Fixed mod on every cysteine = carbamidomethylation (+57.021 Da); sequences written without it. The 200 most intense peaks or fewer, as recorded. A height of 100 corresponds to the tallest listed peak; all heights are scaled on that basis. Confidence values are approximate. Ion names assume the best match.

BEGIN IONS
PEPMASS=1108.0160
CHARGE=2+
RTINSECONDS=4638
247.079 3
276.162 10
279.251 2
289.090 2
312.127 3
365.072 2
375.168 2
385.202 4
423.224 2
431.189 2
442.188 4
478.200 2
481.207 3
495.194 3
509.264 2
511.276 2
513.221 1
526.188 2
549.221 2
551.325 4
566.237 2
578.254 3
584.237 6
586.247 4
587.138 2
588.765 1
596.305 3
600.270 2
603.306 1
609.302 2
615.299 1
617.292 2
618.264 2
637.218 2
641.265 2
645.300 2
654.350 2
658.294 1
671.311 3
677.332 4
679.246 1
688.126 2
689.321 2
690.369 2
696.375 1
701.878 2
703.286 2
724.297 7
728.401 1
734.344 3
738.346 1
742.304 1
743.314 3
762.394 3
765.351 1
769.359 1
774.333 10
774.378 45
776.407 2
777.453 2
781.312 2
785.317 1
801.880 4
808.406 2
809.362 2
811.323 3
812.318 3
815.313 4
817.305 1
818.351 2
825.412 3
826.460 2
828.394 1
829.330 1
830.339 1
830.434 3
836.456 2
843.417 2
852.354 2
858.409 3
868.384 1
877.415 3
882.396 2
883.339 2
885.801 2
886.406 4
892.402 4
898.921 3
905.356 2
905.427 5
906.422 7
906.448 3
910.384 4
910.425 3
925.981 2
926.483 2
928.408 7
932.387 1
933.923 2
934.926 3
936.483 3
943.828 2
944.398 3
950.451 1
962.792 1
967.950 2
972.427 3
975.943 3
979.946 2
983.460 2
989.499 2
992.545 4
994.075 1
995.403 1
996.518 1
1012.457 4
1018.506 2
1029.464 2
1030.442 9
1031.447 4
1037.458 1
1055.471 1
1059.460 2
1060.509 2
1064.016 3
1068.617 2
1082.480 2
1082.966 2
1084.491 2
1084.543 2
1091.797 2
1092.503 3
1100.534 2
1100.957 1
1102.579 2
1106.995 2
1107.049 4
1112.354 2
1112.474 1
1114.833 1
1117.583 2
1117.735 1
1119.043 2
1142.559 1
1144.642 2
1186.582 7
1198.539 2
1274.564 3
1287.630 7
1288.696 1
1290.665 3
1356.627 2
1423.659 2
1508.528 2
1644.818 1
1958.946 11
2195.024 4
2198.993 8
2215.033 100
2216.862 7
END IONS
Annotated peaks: 276.162 [y2 +TR] | 677.332 [y6] | 774.378 [y7 +P] | 905.427 [y8 +M] | 1018.506 [y9 +L] | 1186.582 [y11 +PA] | 1287.630 [y12 +T] | 584.237 [b5] | 641.265 [b6 +G] | 742.304 [b7 +T] | 829.330 [b8 +S] | 928.408 [b9 +V] | 1029.464 [b10 +T] | 566.237 [b5-H2O] | 724.297 [b7-H2O] | 811.323 [b8-H2O] | 910.384 [b9-H2O] | 1423.659 [b14-H2O] | 2215.033 [precursor] | 830.339 [b8 M+1]
Putative peptide: YTFGDGTSVTPALMPANTDTR (90%)
Modifications: none
Formula: C95H147N25O34S
Calculated mass: 2214.0263 Da
Backbone bonds with an ion: 11 of 20
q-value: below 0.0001
Precursor neutral mass: 2214.017 Da

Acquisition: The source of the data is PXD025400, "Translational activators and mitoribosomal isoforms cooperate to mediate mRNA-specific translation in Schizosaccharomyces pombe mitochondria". The analysed material came from Schizosaccharomyces pombe 927. Sample conditions: material: mitochondria; extract: anti-cMyc immunoprecipitate. The proteins were cleaved with trypsin. Data were collected on timsTOF Pro.